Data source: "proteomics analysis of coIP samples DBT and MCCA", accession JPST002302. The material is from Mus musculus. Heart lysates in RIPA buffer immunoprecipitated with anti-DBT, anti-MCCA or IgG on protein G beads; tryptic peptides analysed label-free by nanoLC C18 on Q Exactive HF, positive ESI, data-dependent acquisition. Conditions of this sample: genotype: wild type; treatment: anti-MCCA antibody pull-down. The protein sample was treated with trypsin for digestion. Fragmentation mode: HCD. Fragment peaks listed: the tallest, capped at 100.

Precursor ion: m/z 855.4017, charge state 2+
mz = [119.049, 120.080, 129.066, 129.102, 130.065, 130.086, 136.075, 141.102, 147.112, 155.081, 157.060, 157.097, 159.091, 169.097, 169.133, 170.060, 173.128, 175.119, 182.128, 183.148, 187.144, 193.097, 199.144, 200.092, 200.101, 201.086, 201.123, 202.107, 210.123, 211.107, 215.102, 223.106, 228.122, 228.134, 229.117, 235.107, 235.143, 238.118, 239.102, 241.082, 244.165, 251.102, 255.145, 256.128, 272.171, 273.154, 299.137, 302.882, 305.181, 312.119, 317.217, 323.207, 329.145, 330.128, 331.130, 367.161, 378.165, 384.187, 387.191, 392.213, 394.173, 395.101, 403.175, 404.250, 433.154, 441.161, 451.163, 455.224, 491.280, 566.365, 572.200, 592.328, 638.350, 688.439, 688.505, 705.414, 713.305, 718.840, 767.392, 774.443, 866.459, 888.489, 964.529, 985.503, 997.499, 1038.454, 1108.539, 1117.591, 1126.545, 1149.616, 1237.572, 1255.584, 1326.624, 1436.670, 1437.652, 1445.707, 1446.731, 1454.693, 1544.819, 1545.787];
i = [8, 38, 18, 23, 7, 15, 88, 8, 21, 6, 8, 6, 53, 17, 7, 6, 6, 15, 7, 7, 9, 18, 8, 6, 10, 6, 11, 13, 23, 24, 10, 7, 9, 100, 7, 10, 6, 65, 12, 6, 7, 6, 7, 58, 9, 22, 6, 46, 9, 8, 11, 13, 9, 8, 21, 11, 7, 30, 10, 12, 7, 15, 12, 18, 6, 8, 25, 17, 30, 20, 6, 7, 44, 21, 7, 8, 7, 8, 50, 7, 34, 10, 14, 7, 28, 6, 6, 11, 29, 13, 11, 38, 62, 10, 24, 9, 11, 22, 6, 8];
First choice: [+42.0106]-NVQAEEMVEFSSGLK
Certainty: 80%
Other possibilities: -
Measured neutral mass: 1708.789 Da
Explained peaks: 228.134: a2, 238.118: b2-H2O, 1326.624: y12, 256.128: b2, 767.392: y7, 638.350: y6, 1255.584: y11, 120.080: F immonium, 866.459: y8, 384.187: b3, 491.280: y5, 1126.545: y10, 997.499: y9, 211.107: internal-VE-H2O, 1437.652: y13-NH3, 129.102: y1-H2O, 147.112: y1, 129.066: a1, 404.250: y4, 455.224: b4, 130.086: y1-NH3, 239.102: b2-NH3, 317.217: y3, 367.161: b3-NH3, 1237.572: y11-H2O, 201.123: internal-VE-CO, 200.101: internal-QA, 235.107: internal-FS, 1436.670: y13-H2O, 329.145: internal-QAE, 718.840: y13-H2O^2+, 157.060: b1, 330.128: internal-AEE, 312.119: internal-AEE-H2O, 713.305: b6, 229.117: internal-VE, 201.086: internal-AE, 1108.539: y10-H2O